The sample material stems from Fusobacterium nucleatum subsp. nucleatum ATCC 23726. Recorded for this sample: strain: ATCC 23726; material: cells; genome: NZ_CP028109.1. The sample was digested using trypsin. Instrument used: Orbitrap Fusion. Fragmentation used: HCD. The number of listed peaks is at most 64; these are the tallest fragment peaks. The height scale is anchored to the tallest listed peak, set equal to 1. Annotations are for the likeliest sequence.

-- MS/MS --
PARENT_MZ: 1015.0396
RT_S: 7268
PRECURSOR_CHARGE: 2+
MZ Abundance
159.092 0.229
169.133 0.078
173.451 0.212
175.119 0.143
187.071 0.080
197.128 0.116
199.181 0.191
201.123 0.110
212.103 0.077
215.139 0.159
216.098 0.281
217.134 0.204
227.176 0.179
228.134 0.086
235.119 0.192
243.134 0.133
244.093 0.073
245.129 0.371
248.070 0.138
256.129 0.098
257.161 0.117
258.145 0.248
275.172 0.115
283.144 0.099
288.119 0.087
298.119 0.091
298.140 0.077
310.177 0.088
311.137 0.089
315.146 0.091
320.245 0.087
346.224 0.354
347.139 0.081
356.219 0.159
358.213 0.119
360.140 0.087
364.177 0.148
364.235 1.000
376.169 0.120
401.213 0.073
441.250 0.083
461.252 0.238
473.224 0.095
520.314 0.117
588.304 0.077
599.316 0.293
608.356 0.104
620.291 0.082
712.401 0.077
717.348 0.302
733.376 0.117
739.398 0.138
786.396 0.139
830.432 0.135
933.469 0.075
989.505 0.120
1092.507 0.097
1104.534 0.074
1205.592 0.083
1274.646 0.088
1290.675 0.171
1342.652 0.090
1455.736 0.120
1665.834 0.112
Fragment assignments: y2 (275.172), y3 (461.252), y7 (933.469), y10 (1290.675), y13 (1665.834), b2 (227.176), b3 (364.235), b5 (608.356), b6 (739.398), b12 (1455.736), y2-18 (257.161), y2-17 (258.145), y9-18^2 (588.304), b3-18 (346.224), a2 (199.181), internal PFI (358.213), internal TEE (360.140), internal PFM (376.169), internal PFMP (473.224), internal PFMPF (620.291), internal PFITEE (717.348), internal PFMPFI (733.376), imm W (159.092)
ID: LLHPFMPFITEEIWQK, very strong
PTMs: none | Molecular formula: C99H145N21O23S | Calculated mass: 2028.0543 Da | Bond coverage: 8 of 15 | Protein match: Valine--tRNA ligase (valS, Q8RHK3) | Residues: 690-705 | Protein's organism: Fusobacterium nucleatum | Stretches of unproven order: P4-F5, P7-I9, T10-E12, Q15-K16